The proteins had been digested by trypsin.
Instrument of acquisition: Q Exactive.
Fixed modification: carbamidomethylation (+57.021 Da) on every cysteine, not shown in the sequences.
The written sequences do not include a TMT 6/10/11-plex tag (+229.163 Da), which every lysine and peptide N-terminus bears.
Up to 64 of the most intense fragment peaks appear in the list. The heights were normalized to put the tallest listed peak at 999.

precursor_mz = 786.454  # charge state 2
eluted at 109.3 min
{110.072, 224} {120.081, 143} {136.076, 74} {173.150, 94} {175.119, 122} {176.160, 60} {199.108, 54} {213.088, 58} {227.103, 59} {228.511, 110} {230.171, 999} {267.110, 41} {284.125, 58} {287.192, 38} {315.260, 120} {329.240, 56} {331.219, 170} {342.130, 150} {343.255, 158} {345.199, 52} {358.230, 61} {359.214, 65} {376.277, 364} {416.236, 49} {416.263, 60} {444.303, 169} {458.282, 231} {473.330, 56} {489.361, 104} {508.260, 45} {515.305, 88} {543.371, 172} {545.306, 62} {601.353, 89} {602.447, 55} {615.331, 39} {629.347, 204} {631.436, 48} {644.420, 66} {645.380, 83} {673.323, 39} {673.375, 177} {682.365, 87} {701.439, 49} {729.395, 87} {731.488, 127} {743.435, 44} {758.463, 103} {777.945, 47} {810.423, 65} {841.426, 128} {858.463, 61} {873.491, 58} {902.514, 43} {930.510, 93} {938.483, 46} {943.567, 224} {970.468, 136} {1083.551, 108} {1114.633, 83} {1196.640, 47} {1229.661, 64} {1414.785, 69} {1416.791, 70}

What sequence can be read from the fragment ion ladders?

Precursor: m/z 786.454; charge: 2+; neutral mass: 1570.893 Da.

y ions in order from the C-terminus, measured from water plus a proton (19.018):
y1 376.277: +357.259 = K(+229.16)
y2 489.361: +113.084 = L/I
y3 602.447: +113.086 = L/I
y4 731.488: +129.041 = E
y6 943.567: +212.079 = tentatively D + P, order unknown
y8 1114.633: +171.066 = tentatively G + N, order unknown
y9 1229.661: +115.028 = D
The last y ion falls 342.24 short of MH+, which corresponds to L/I with the terminal +229.16

b ions: N-terminus first, starting mass one proton (1.007):
b1 343.255: +342.248 = L/I with the terminal +229.16
b2 458.282: +115.027 = D
b3 515.305: +57.023 = G
b4 629.347: +114.042 = N
b6 841.426: +212.079 = tentatively D + P, order unknown
b7 970.468: +129.042 = E
b8 1083.551: +113.083 = L/I
b9 1196.640: +113.089 = L/I
From the last b ion up to MH+ less water: 357.25 = K(+229.16)

Reading, N- to C-terminus: LDGN<gap 212.079>ELLK (unresolved stretches are given as masses). Each L may be isoleucine.

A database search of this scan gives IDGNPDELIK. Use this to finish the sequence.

- PD: calculated 212.080, observed 212.079
The peptide's calculated mass is 1570.897 Da.

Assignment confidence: confident, 99%
Peak annotations: 230.171 is tag ion, 376.277 is y1, 458.282 is b2, 943.567 is y6, 629.347 is b4, 343.255 is b1, 342.130 is int PDE, 970.468 is b7, 841.426 is b6, 731.488 is y4, 315.260 is a1, 1083.551 is b8, 489.361 is y2, 601.353 is a4, 515.305 is b3, 1114.633 is y8, 1229.661 is y9, 602.447 is y3, 1196.640 is b9, 777.945 is p-NH3++, 615.331 is y9++